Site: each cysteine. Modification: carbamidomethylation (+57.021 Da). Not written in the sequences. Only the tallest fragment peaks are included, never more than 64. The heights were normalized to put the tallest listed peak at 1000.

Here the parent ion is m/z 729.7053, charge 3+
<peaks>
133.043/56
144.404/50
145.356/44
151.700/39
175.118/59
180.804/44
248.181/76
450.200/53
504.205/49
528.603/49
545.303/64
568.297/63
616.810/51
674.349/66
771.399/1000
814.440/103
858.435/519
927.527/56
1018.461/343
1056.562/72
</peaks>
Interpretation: FPLELDVLELCSPELQER
Probability: 99%
PTMs: only the fixed ones | Formula: C97H155N23O32S | Monoisotopic mass: 2186.0929 Da | Mass error: +0.5 ppm | Protein match: ubiquitinyl hydrolase 1 (LOC113503276, A0A7E5WJG2) | Organism: Trichoplusia ni | Measured neutral mass: 2186.094 Da | Residues the ladder does not order: F1-V7, L15-E17
Fragment matches:
175.118,y1
545.303,y4
674.349,y5
771.399,y6
858.435,y7
1018.461,y8
814.440,b7
927.527,b8
1056.562,b9
568.297,internal-PLELD
133.043,imm. C(cam)

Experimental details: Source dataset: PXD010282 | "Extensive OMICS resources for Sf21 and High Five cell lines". The study covers Spodoptera frugiperda and Trichoplusia ni. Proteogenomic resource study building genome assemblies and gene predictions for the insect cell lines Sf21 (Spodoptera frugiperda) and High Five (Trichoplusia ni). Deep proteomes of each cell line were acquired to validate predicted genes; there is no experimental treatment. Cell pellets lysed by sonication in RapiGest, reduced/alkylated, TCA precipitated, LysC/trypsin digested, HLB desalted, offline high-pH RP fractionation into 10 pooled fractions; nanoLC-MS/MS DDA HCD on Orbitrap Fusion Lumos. Experimental condition: strain: High Five; material: cells; extract: tryptic peptides, high pH reversed-phase prefractionated; method: MaxQuant Andromeda peak list, HCD FTMS. Enzyme used for proteolysis: trypsin. Where isotope peaks gave a fragment's charge, it was converted to its singly charged m/z.